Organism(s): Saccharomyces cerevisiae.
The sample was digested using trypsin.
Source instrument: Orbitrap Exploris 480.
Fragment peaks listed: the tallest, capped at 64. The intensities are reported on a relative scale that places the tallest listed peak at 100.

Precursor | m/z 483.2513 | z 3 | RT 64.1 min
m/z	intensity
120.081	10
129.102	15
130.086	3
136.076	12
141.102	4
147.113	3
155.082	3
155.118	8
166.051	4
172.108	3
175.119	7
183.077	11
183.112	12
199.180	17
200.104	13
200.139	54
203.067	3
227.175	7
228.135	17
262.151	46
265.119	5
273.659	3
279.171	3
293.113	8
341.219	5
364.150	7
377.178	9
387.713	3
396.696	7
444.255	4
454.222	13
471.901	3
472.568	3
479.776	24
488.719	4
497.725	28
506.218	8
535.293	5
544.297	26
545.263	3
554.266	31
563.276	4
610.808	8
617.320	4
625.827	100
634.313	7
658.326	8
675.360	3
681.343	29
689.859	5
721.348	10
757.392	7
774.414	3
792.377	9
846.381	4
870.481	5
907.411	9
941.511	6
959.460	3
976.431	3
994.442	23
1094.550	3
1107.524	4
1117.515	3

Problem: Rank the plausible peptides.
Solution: NLILSDASKEN[+0.9840]SR (99%)

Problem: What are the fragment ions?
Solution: 175.119 y1, 199.180 internal-LI-CO, 200.139 a2, 203.067 internal-SD, 227.175 internal-LI, 228.135 b2, 262.151 y2, 341.219 b3, 377.178 y3, 396.696 y7++, 488.719 y9-H2O++, 497.725 y9++, 506.218 y4, 545.263 y10-H2O++, 554.266 y10++, 610.808 y11++, 634.313 y5, 721.348 y6, 792.377 y7, 907.411 y8, 976.431 y9-H2O, 994.442 y9, 1107.524 y10